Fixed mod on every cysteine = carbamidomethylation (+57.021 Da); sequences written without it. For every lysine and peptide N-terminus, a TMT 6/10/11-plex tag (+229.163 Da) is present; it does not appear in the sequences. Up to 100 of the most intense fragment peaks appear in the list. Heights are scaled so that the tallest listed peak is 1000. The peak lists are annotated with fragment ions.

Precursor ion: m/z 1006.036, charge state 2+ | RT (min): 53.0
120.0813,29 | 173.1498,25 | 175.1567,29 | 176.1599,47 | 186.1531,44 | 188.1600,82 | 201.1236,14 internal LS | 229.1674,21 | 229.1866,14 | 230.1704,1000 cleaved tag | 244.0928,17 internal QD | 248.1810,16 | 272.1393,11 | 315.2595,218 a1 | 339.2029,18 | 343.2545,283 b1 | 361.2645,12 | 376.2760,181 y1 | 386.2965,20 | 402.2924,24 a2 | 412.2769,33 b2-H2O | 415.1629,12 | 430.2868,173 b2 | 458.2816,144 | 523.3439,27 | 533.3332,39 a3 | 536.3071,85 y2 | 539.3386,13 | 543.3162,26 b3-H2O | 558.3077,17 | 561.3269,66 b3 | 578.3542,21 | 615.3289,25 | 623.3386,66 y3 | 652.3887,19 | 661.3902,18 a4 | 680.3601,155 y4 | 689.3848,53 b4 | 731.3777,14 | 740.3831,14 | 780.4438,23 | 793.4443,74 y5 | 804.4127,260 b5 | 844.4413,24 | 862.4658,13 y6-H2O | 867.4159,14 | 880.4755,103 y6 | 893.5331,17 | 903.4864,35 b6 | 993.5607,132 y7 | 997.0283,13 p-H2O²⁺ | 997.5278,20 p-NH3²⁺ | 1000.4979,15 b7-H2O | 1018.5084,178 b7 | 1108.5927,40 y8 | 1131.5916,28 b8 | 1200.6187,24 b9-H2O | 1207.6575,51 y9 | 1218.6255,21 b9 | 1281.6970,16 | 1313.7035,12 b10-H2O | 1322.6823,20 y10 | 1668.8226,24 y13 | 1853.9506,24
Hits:
* ISMQDVDLSLGSCK (confidence 99%)
PTMs: only the fixed ones; Bonds covered: 13 of 13; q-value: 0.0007; Protein match: AHNAK nucleoprotein (Ahnak, E9Q616); Position in protein: 506-519; Observed mass: 2010.057 Da

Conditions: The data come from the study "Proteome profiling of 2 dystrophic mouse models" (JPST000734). Source species: Mus musculus. Sample details: strain: C57BL/6 background; material: tibialis anterior muscle; health: mixed: healthy and Duchenne muscular dystrophy models; multiplexed genotypes: wild type, mdx, mdx52 (3 mice each); fraction: IEF fraction 25. Cleaved with trypsin. Instrument = Q Exactive; fragmentation = HCD.